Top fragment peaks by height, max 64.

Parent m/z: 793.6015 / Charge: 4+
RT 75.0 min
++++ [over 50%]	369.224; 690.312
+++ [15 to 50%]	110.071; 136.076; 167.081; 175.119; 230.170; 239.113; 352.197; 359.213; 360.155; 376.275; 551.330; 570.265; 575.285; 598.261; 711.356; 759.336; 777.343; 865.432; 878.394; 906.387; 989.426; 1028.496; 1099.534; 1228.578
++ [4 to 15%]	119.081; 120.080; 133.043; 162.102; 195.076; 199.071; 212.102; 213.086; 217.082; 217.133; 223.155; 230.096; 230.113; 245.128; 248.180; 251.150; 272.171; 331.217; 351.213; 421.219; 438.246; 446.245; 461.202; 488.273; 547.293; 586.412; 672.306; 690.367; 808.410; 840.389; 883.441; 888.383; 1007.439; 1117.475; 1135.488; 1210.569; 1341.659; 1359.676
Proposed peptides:
* (+229.16)-ESEDSETQPFDTHLEAYGPC(+57.02)LS(+79.97)PPR (confidence 99%)
PTMs: a TMT 6/10/11-plex tag on the N-terminus, carbamidomethylation on C20 and phosphorylation on S22 | Precursor mass error: +0.8 ppm | Intensity explained: 83% | Bonds covered: 12 of 24 | Neutral mass: 3170.377 Da | Residues the ladder does not order: P9-F10, D11-S22
Peak identities: b4 (690.312), y3 (369.224), b6 (906.387), Imm-H (110.071), b5 (777.343), cleaved tag (230.170), y8-H3PO4 (865.432), y6-H3PO4 (711.356), b5-H2O (759.336), y11-H3PO4 (1228.578), y1 (175.119), y9-H3PO4 (1028.496), Imm-Y (136.076), y15(3+) (598.261), b7-H2O (989.426), y10-H3PO4 (1099.534), y5-H3PO4 (551.330), b3 (575.285), y3-NH3 (352.197), b1 (359.213), a6 (878.394), int(PFD) (360.155), int(TH) (239.113), Imm-F (120.080), y12-H3PO4 (1341.659), y7-H3PO4 (808.410), b2 (446.245), y4-H3PO4 (438.246), int(HL) (251.150), int(TQ) (230.113), b7 (1007.439), b4-H2O (672.306), b8 (1135.488), int(TQ-H2O) (212.102), a1 (331.217), int(PF) (245.128), int(PF-CO) (217.133), int(PFDT) (461.202), int(SE-H2O) (199.071), y3-H2O (351.213), a3 (547.293), int(SE) (217.082), b6-H2O (888.383), Imm-C(cam) (133.043), y2 (272.171), int(HL-CO) (223.155), b8-H2O (1117.475)

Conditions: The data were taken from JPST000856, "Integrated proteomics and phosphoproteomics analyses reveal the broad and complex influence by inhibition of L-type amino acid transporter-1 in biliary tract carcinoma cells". Material from Homo sapiens was analysed. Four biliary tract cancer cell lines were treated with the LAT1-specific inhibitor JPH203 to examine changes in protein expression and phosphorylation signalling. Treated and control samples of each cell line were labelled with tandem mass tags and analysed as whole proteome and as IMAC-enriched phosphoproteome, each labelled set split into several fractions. Experimental condition: strain: KKU-100; material: biliary tract cancer cells; extract: IMAC phosphopeptide enrichment. Proteins were proteolysed with trypsin. Measurements were performed with Q Exactive as the instrument.